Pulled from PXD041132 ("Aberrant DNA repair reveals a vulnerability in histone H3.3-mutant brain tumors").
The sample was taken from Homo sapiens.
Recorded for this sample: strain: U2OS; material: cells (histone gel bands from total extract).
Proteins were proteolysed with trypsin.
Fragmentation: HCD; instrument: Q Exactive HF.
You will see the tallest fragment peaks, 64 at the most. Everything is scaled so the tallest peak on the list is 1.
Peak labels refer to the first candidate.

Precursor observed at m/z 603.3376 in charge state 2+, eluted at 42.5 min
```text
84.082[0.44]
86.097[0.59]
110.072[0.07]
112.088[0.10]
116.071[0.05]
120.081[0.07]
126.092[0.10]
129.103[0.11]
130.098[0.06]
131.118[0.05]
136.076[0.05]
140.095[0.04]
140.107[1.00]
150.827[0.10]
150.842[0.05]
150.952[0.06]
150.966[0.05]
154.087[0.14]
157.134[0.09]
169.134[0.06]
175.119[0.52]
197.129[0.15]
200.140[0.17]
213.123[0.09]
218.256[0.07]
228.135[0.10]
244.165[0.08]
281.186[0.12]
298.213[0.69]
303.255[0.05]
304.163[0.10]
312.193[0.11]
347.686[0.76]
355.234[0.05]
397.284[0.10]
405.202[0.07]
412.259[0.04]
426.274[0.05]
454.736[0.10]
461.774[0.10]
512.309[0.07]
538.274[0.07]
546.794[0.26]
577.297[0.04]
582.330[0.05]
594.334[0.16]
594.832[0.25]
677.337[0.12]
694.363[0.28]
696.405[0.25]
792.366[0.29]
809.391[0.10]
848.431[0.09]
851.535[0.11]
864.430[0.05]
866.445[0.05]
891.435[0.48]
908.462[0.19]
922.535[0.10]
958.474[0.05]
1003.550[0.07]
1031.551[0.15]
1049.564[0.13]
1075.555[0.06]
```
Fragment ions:
L/I immonium	86.097
R-NH3 immonium	112.088
F immonium	120.081
y1	175.119
b2-NH3	281.186
b2	298.213
y2	304.163
y5^2	347.686
b3	397.284
y6^2	405.202
y7^2	454.736
b4	512.309
y8^2	546.794
prec-H2O^2	594.334
y5-NH3	677.337
y5	694.363
y6-NH3	792.366
y6	809.391
y7-NH3	891.435
y7	908.462
b8	1031.551
y8-NH3	1075.555
Assignment: LK[+56.0262]VDSFRER
Confidence: 0.90
Mods: propionylation on K2 | Theoretical neutral mass: 1204.6564 Da | Precursor mass error: +3.5 ppm | Bond coverage: 6 of 8 | Neutral mass: 1204.661 Da | Order not shown by the fragments: S5-R7